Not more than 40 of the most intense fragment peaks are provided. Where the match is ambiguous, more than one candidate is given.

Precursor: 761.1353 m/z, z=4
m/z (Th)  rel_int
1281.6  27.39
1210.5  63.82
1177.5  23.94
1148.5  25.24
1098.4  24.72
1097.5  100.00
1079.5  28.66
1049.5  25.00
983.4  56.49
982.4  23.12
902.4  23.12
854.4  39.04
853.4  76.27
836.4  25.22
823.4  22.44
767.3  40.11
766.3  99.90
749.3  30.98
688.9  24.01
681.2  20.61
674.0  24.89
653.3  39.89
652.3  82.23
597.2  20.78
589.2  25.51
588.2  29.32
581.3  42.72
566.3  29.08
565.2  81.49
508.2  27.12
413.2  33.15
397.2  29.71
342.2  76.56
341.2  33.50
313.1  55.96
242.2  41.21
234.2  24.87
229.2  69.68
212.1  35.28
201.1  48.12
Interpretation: DILASYKEEKPNTIFVPNESNSGSVFR - 0.90
Modifications: none
Molecular formula: C135H209N35O45
Monoisotopic mass: 3040.5142 Da
Precursor mass error: -0.7 ppm
Share of listed intensity explained: 57%
Bond coverage: 12 of 26
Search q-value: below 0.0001
Protein match: Glycosyl transferase, family 2 (Tery_3238, Q10ZH1)
Species: Trichodesmium erythraeum
Neutral mass: 3040.512 Da
Peaks accounted for:
mz,ion
201.1,a_2
229.2,b_2
342.2,b_3
413.2,b_4
508.2,y_4
565.2,y_5
566.3,y_5 isotope
597.2,y_11++
652.3,y_6
653.3,y_6 isotope
749.3,y_7-NH3
766.3,y_7
767.3,y_7 isotope
836.4,y_8-NH3
853.4,y_8
854.4,y_8 isotope
902.4,b_8-H2O
982.4,y_9
1049.5,b_9
1079.5,y_10-NH3
1177.5,b_10

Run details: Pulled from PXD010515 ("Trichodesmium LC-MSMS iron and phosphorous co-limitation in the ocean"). Sample organism: Trichodesmium erythraeum IMS101. Experimental condition: strain: IMS101. Protein cleavage by trypsin. Instrument of acquisition: Orbitrap Fusion. Fragments were measured at unit resolution, so match them within 0.5 m/z.